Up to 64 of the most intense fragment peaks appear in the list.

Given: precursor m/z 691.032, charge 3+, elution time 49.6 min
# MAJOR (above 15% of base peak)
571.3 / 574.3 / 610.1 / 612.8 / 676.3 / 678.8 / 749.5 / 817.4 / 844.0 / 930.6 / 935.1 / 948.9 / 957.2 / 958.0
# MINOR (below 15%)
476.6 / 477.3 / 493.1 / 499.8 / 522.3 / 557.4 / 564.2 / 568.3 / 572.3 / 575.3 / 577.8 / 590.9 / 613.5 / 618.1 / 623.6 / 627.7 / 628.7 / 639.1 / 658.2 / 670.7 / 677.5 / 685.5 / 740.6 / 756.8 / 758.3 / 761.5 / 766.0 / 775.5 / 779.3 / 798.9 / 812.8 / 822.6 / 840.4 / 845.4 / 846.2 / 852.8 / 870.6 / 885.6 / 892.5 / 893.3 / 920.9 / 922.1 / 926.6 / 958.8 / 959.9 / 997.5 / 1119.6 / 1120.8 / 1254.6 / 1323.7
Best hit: [+229.1629]-AASDIAMTELPPTHPIR and a sodium ion in place of a proton (+21.982 Da), position not fixed by the fragments (confidence 90%)
Neutral mass: 2070.074 Da
Assignments: 522.3 y4, 571.3 b9++, 574.3 b4, 575.3 b4 13C, 627.7 b10++, 676.3 b11++, 749.5 y13++, 758.3 b6, 775.5 b13++, 817.4 y7, 844.0 b14++, 892.5 b15++, 930.6 y8, 948.9 b16++, 1254.6 b10

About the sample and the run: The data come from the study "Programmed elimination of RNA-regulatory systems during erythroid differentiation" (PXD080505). Species in the dataset: Homo sapiens and Mus musculus. Experimental condition: material: sorted blood reticulocytes; method: TMT multiplexed, SPS-MS3 with FAIMS; fraction: BPRP fraction 12. Proteolysis was carried out with trypsin. Dissociation method: CID. Fragment m/z values are accurate only to about 0.5.